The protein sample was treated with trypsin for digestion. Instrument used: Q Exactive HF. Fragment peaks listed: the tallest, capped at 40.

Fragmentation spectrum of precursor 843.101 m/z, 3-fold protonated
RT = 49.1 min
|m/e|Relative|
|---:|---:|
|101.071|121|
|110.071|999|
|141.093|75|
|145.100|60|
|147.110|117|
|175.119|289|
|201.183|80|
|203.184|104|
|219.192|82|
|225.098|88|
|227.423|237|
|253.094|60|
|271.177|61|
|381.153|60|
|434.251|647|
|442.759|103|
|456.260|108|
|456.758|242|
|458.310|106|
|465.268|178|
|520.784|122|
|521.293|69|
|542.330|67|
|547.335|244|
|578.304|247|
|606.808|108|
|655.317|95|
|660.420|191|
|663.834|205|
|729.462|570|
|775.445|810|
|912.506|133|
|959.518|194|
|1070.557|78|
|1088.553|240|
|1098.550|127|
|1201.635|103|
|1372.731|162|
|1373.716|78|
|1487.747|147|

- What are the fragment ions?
  y1 +R (175.119), y4 +GLL (458.310), y7 +GLT (729.462), y9 +DD (959.518), y10 +E (1088.553), y11 +I (1201.635), y13 +GN (1372.731), y14 +D (1487.747), b1 +[iTRAQ8plex]-E (434.251), b2 +I (547.335), b3 +L (660.420), b4 +D (775.445), b5 +H (912.506), b5 2+ (456.758), b6 2+ +Q (520.784), b7 2+ +D (578.304), b8 2+ +G (606.808), b9 2+ +N (663.834), y2-NH3 (271.177), y5-NH3 (542.330), y10-H2O (1070.557), b9-NH3 2+ (655.317), int. DH-CO (225.098), int. DH (253.094), int. DHQ (381.153), Q immonium (101.071), H immonium (110.071)

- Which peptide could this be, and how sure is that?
  [iTRAQ8plex]-EILDHQDGNIEDDGLTGLLR (0.99)